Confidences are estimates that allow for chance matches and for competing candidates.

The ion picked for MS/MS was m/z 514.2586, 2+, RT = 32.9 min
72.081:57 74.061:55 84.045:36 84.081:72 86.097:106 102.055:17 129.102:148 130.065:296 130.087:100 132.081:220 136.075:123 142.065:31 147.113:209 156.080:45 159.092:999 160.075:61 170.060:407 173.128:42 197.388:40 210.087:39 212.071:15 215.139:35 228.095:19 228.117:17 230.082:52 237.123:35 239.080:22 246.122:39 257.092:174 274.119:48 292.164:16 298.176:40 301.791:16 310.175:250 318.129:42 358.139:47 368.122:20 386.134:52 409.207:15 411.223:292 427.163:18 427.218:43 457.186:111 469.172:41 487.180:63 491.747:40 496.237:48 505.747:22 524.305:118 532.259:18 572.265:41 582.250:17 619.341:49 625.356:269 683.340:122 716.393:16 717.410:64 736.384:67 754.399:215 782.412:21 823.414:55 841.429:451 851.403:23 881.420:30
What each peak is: 147.113 y1+ +K | 310.175 y2+ +Y | 411.223 y3+ +T | 524.305 y4+ +L | 625.356 y5+ +T | 754.399 y6+ +E | 841.429 y7+ +S | 274.119 b2+ +WS | 129.102 y1-H2O+ | 130.087 y1-NH3+ | 292.164 y2-H2O+ | 736.384 y6-H2O+ | 823.414 y7-H2O+ | 246.122 a2+ | 505.747 p-NH3++ | 215.139 int(TL) | 318.129 int(SET) | 74.061 immonium T | 84.045 immonium E-H2O | 84.081 immonium K-NH3 | 86.097 immonium L/I | 102.055 immonium E | 136.075 immonium Y | 159.092 immonium W
Candidate: WSETLTYK (99%)
Theoretical neutral mass: 1026.5022 Da; Mass error: +0.4 ppm; Matched intensity: 60%; Backbone bonds with an ion: 7 of 7; Source protein: Uncharacterized protein (SMACR_04504, A0A8S9A058); Location: 110-117; Organism: Sordaria macrospora; Neutral mass: 1026.503 Da; Order taken from the database: none

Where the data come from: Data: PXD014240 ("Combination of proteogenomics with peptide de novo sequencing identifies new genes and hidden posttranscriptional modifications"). Sample: Sordaria macrospora. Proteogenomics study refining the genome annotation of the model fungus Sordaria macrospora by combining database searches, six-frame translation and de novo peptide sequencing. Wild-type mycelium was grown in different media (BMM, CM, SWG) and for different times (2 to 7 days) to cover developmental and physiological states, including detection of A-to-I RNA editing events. Conditions of this sample: strain: R19027 (wild type); genotype: wild type; genome: PRJNA391581; material: mycelium; time: 7 days; medium: BMM liquid medium; method: trypsin digestion, pH 8. Enzyme: trypsin.